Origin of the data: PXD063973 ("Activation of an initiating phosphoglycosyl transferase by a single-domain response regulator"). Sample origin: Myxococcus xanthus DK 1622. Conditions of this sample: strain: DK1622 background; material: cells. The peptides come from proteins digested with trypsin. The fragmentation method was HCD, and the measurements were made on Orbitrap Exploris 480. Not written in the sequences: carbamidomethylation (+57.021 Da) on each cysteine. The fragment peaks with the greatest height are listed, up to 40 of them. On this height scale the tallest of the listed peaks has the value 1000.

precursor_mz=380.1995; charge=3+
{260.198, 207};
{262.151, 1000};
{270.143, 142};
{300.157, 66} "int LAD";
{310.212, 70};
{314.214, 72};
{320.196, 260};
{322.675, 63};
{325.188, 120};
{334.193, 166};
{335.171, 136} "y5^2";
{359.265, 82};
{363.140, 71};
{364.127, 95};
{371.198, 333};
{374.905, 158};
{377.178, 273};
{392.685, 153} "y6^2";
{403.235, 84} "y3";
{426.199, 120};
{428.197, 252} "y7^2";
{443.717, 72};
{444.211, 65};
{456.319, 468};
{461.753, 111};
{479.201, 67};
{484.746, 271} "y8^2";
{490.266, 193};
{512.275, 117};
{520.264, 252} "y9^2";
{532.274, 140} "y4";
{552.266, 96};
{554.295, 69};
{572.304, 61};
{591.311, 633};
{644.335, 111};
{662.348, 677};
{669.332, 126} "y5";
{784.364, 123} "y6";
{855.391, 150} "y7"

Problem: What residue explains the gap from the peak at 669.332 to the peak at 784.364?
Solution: A difference of 115.032 is observed; it matches aspartate (D), residue mass 115.027.

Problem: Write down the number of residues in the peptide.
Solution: Its length is 10 residues.

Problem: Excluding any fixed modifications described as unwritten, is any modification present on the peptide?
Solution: No.

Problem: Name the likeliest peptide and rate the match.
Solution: VALADHELDR (very high, 99%)
Likely co-fragmented peptide: EKADKLPVLK [z=3] - y2 260.198, y3 359.265, b4 444.211, y4 456.319, b5 572.304